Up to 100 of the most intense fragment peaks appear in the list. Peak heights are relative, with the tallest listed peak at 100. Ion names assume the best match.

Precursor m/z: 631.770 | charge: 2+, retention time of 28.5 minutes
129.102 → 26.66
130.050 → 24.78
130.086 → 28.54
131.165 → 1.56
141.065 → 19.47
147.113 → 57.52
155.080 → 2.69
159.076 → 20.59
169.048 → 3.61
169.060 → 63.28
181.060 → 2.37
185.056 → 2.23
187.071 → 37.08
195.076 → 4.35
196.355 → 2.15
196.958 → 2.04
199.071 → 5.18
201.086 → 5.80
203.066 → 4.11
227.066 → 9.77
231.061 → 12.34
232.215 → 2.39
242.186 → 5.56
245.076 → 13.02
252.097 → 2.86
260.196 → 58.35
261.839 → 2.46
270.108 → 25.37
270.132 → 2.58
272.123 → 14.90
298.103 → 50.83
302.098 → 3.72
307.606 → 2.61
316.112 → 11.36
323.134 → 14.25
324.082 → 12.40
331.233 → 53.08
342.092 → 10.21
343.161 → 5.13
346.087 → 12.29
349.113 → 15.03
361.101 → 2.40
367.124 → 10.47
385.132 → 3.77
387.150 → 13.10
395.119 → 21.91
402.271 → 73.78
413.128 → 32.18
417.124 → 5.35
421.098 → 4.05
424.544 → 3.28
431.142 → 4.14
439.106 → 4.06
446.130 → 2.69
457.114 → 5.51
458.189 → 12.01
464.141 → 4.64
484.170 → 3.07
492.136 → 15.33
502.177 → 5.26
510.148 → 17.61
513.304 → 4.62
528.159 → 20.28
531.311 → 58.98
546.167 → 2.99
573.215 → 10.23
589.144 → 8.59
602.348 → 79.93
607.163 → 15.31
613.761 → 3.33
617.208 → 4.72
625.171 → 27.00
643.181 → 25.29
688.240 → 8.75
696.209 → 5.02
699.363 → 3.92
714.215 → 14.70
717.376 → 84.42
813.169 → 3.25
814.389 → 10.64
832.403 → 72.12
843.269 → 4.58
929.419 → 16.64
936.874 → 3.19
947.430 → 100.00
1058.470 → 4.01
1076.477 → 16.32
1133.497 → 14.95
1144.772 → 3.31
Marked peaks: 147.113 -> y1, 260.196 -> y2, 331.233 -> y3, 402.271 -> y4, 531.311 -> y5, 602.348 -> y6, 717.376 -> y7, 832.403 -> y8, 947.430 -> y9, 1076.477 -> y10, 1133.497 -> y11, 187.071 -> b2, 316.112 -> b3, 431.142 -> b4, 546.167 -> b5, 129.102 -> y1-18, 130.086 -> y1-17, 242.186 -> y2-18, 513.304 -> y5-18, 699.363 -> y7-18, 814.389 -> y8-18, 929.419 -> y9-18, 1058.470 -> y10-18, 169.060 -> b2-18, 298.103 -> b3-18, 413.128 -> b4-18, 528.159 -> b5-18, 643.181 -> b6-18, 714.215 -> b7-18, 843.269 -> b8-18, 159.076 -> a2, 201.086 -> int AE, 203.066 -> int DD-28, 227.066 -> int ED-18, 231.061 -> int DD, 245.076 -> int ED, 272.123 -> int AEA, 302.098 -> int GED, 343.161 -> int AEAA, 346.087 -> int DDD, 387.150 -> int DAEA, 417.124 -> int GEDD
ID: EGEDDDAEAALK
Confidence: secure
Modifications: none | Cleavages seen: 11 of 11 | From protein: THUMP domain-containing protein 1 (THUMPD1, Q9NXG2)

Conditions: This one is from Homo sapiens. Fragmentation = HCD.